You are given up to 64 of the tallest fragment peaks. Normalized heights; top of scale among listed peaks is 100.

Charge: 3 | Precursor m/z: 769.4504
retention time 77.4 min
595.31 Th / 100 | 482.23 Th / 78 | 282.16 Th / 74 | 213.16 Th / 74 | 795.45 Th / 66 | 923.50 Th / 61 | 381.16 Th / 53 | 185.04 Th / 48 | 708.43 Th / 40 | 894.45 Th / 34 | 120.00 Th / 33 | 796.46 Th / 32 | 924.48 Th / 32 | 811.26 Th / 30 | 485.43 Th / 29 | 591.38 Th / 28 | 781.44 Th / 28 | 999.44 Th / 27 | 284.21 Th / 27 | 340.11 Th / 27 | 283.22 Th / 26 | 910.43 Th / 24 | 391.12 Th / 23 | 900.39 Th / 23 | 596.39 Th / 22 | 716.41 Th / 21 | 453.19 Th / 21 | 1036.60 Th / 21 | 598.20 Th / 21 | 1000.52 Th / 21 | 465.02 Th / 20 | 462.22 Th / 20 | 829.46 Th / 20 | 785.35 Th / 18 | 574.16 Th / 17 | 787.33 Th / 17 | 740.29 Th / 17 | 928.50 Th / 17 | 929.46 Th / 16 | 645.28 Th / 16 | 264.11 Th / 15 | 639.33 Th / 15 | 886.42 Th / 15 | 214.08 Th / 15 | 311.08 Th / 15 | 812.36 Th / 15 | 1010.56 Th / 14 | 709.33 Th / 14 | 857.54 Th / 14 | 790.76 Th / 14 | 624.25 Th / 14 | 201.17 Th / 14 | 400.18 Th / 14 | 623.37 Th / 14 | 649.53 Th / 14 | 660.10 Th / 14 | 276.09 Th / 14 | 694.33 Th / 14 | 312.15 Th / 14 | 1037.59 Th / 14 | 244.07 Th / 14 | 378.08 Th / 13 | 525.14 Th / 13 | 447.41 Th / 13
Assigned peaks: 185.04 = y1 | 213.16 = b2 | 264.11 = y2-H2O | 282.16 = y2 | 284.21 = b3 | 381.16 = y3 or b4 | 462.22 = y8^2 | 482.23 = y4 | 591.38 = b12-H2O^2 | 595.31 = y5 | 596.39 = y5 isotope | 623.37 = b6 | 708.43 = y6 | 709.33 = y6 isotope | 795.45 = y7 | 796.46 = y7 isotope | 829.46 = a8 | 857.54 = b8 | 910.43 = b9-H2O | 923.50 = y8 | 924.48 = y8 isotope | 928.50 = b9 | 999.44 = b10 | 1000.52 = b10 isotope | 1036.60 = y9 | 1037.59 = y9 isotope
Possible identities: {"LVAPELYAAAISALQSLLTVPR[+10.0083]": "99%"}
Elemental formula: C100[13C]6H178N22[15N]4O30
Theoretical neutral mass: 2305.3285 Da
Precursor error: +0.4 ppm
Matched intensity: 58%
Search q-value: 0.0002
Protein: Coatomer subunit gamma (SEC21, P32074)
Protein positions: 297-318
Neutral mass: 2305.329 Da
Order not shown by the fragments: L1-V2, P4-L6, Y7-A8, I11-A13, T19-V20

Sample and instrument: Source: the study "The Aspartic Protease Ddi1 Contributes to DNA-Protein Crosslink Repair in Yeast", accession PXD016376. Sample source (organism): Saccharomyces cerevisiae. Sample details: material: chromatin fraction. Cleavage enzyme: trypsin. Acquisition details: instrument Orbitrap Fusion, fragmentation HCD. The fragment scans are low resolution (about ±0.5 m/z).